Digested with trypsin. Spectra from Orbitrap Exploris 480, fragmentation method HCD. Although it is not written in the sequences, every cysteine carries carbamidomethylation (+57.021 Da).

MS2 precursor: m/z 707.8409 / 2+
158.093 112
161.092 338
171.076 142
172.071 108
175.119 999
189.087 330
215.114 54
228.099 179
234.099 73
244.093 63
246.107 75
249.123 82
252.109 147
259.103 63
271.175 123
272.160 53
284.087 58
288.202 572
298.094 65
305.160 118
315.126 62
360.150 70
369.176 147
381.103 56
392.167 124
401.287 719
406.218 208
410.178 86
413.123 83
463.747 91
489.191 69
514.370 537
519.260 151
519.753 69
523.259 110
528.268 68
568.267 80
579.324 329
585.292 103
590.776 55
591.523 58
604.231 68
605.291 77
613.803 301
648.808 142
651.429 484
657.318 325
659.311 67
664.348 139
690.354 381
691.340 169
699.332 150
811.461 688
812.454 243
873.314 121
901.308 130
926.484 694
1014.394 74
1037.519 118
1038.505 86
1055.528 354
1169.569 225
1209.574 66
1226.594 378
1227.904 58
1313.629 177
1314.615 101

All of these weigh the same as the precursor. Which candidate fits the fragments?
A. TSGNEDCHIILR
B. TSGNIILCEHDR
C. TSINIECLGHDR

Answer: A, TSGNEDCHIILR.

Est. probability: 99%
Peak identities: y1 at 175.119, y2 at 288.202, y3 at 401.287, y4 at 514.370, y5 at 651.429, y6 at 811.461, y7 at 926.484, y7^2 at 463.747, y8 at 1055.528, y8^2 at 528.268, y9 at 1169.569, y9^2 at 585.292, y10 at 1226.594, y10^2 at 613.803, y11 at 1313.629, y11^2 at 657.318, b2 at 189.087, b3 at 246.107, b4 at 360.150, b5 at 489.191, b8 at 901.308, b9 at 1014.394, y1-17 at 158.093, y2-17 at 271.175, y8-18 at 1037.519, y8-17 at 1038.505, y8-18^2 at 519.260, y8-17^2 at 519.753, y10-17 at 1209.574, y10-17^2 at 605.291, y11-17^2 at 648.808, b2-18 at 171.076, b3-18 at 228.099, a2 at 161.092, a8 at 873.314, parent-17^2 at 699.332, GN internal at 172.071, NE internal at 244.093, SGN internal at 259.103, CH internal at 298.094, DCH internal at 413.123